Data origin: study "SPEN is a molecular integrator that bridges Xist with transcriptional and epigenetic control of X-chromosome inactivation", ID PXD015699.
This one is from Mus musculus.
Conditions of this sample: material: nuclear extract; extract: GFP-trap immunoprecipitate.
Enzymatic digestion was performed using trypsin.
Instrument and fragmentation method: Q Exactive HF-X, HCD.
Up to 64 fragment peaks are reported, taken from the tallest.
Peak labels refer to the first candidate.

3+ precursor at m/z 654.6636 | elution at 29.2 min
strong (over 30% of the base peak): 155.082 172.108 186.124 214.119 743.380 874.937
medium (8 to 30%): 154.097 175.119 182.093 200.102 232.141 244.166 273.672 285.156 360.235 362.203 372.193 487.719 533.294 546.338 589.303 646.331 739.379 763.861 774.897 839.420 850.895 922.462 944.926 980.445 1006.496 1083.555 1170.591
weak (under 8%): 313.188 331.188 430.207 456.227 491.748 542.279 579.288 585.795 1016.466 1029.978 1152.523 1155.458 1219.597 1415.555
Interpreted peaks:
175.119 → y1 +R
589.303 → y7
646.331 → y8 +G
743.380 → y9 +P
372.193 → y9²⁺
1083.555 → y12 +PKD
542.279 → y12²⁺
1170.591 → y13 +S
585.795 → y13²⁺
739.379 → y16²⁺ +LGH
774.897 → y17²⁺ +A
839.420 → y18²⁺ +E
874.937 → y19²⁺ +A
214.119 → b2 +NV
285.156 → b3 +A
1219.597 → b12
172.108 → y3-H2O²⁺
186.124 → a2
155.082 → int PG
313.188 → int SPK
ID: NVAEALGHSPKDPGGGGGSVR
Confidence: 99%
Next best: nothing close
Modifications: none | Monoisotopic mass: 1960.9715 Da | Mass error: -1.3 ppm | Bond coverage: 10 of 20 | Protein: Interferon regulatory factor 2-binding protein 1 (Irf2bp1, Q8R3Y8) | Protein positions: 428-448